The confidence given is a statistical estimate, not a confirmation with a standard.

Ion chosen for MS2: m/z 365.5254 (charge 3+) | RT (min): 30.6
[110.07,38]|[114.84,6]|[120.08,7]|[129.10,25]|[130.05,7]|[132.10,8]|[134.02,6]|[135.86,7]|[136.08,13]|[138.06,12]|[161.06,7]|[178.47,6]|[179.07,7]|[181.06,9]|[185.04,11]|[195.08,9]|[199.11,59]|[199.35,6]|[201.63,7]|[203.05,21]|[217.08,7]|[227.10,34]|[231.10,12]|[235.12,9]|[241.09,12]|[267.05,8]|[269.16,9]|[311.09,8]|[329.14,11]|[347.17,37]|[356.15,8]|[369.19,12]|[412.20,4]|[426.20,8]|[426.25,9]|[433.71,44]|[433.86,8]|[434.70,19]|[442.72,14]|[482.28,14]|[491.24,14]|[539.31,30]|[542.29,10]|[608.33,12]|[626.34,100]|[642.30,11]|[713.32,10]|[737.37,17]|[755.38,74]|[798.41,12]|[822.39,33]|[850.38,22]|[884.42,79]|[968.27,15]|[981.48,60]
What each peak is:
m/z 132.10: y1 +L
m/z 269.16: y2 +H
m/z 482.28: y4 +GR
m/z 539.31: y5 +G
m/z 626.34: y6 +S
m/z 755.38: y7 +E
m/z 884.42: y8 +E
m/z 442.72: y8++
m/z 981.48: y9 +P
m/z 491.24: y9++
m/z 608.33: y6-H2O
m/z 737.37: y7-H2O
m/z 369.19: y7-H2O++
m/z 433.71: y8-H2O++
m/z 199.11: PE-CO internal
m/z 217.08: ES internal
m/z 227.10: PE internal
m/z 356.15: PEE internal
m/z 110.07: imm. H
Putative peptide: LPEESGGRHL (prob. 99%)
Molecular formula: C46H75N15O16
Calculated mass: 1093.5516 Da
Precursor error: +2.5 ppm
Share of listed intensity explained: 60%
Backbone bonds with an ion: 8 of 9
Measured neutral mass: 1093.554 Da

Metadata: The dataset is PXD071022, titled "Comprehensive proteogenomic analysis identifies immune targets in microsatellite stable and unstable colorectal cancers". Sample: Homo sapiens. No enzymatic digestion preceded the measurement of these peptides. Run on Orbitrap Ascend.